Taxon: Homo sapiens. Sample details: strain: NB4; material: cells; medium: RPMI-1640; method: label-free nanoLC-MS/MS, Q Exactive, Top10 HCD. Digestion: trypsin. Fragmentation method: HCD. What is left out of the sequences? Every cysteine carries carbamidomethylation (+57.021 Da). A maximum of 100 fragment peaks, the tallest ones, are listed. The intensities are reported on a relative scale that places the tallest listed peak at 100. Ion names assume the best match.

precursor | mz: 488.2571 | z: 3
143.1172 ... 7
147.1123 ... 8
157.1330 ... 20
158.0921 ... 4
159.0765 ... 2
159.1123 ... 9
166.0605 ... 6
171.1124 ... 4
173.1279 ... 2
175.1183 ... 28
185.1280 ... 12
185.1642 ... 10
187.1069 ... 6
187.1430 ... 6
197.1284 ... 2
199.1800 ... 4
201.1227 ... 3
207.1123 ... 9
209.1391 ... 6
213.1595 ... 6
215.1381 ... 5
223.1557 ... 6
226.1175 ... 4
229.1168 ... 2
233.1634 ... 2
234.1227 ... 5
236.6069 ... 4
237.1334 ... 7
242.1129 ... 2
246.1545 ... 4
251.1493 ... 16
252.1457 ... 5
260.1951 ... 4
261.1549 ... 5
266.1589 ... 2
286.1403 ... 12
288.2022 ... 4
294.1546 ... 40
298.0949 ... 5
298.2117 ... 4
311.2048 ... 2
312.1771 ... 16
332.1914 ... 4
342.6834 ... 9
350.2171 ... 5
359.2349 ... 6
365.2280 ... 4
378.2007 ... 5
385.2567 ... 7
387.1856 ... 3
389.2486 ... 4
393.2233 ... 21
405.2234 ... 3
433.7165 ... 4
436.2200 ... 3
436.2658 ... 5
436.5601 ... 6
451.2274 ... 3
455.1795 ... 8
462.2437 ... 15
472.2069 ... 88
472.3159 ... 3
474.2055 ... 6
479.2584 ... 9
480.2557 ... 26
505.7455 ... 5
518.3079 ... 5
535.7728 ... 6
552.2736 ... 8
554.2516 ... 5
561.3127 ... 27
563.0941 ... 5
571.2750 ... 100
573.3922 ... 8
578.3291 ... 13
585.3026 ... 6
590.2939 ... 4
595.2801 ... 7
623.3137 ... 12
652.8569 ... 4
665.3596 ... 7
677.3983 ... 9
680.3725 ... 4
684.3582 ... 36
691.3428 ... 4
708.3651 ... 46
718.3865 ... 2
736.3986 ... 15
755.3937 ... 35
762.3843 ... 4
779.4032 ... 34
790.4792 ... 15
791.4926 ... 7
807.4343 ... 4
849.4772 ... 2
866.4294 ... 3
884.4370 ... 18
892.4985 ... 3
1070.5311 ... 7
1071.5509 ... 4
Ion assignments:
175.1183	y1+
312.1771	y2+
472.2069	y3+
236.6069	y3++
571.2750	y4+
286.1403	y4++
684.3582	y5+
342.6834	y5++
755.3937	y6+
378.2007	y6++
884.4370	y7+
1070.5311	y9+
535.7728	y9++
585.3026	y10++
294.1546	b2+
393.2233	b3+
480.2557	b4+
708.3651	b6+
779.4032	b7+
158.0921	y1-NH3+
455.1795	y3-NH3+
554.2516	y4-NH3+
866.4294	y7-H2O+
433.7165	y7-H2O++
462.2437	b4-H2O+
561.3127	b5-H2O+
266.1589	a2+
365.2280	a3+
680.3725	a6+
157.1330	int. AL-CO
159.1123	int. VS-CO
185.1280	int. AL
185.1642	int. LV-CO
187.1069	int. VS
201.1227	int. VE-CO
209.1391	int. HV-CO
213.1595	int. LV
229.1168	int. VE
237.1334	int. HV
298.0949	int. CH
387.1856	int. SVEA
Assignment: [Carbamyl]-LHVSVEALVCHR
Conf.: secure, 99%
Alternative assignments: none close
Monoisotopic mass: 1461.7511 Da; Error: -1.1 ppm; Intensity explained: 69%; Protein: Sorting nexin-2 (SNX2, O60749); Protein positions: 323-334; Species: Homo sapiens; Order not fixed by the main ion series: L1-H2